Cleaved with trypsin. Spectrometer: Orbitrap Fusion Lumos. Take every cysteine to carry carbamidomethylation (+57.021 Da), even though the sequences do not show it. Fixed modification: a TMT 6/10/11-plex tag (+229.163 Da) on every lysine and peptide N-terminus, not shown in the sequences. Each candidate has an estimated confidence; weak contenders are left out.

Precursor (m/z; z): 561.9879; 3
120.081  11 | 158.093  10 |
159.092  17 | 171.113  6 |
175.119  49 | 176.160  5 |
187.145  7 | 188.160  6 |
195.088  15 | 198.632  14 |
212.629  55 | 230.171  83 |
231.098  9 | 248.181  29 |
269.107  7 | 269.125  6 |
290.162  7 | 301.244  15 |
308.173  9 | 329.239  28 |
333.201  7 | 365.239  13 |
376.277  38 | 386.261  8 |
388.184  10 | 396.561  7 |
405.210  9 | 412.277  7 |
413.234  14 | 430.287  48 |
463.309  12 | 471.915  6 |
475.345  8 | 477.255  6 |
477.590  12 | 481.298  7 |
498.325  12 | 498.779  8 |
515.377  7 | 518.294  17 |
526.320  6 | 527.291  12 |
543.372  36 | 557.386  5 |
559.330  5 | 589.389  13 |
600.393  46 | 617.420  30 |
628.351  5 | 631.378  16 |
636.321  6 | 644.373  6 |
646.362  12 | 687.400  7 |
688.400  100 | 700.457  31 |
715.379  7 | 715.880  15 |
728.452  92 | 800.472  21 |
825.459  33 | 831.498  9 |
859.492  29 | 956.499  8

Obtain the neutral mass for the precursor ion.
Neutral mass: 1682.942 Da; formula: (m/z − 1.00728) × 3.

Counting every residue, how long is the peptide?
A total of 13 residues.

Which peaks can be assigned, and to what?
- y1-NH3, 158.093
- internal-LG, 171.113
- y1, 175.119
- internal-HG, 195.088
- whole tag, 230.171
- internal-TE, 231.098
- internal-MH, 269.107
- a1, 301.244
- internal-HGL, 308.173
- b1, 329.239
- y3-NH3, 388.184
- y3, 405.210
- b2-H2O, 412.277
- y7(2+), 413.234
- b2, 430.287
- b7(2+), 498.779
- a3, 515.377
- y4, 518.294
- b8(2+), 527.291
- b3, 543.372
- b4, 600.393
- y5, 631.378
- y6, 688.400
- a5, 700.457
- b5, 728.452
- y7, 825.459
- a6, 831.498
- b6, 859.492
- y8, 956.499

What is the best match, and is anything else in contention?
  VTLGQMHGLLTER (0.99)

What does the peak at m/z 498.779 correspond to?
Assignment for m/z 498.779: b7(2+), i.e. the first 7 residues (VTLGQMH), charge 2+.

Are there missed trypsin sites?
Zero missed sites.

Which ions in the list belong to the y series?
y1, y3, y4, y5, y6, y7 and y8.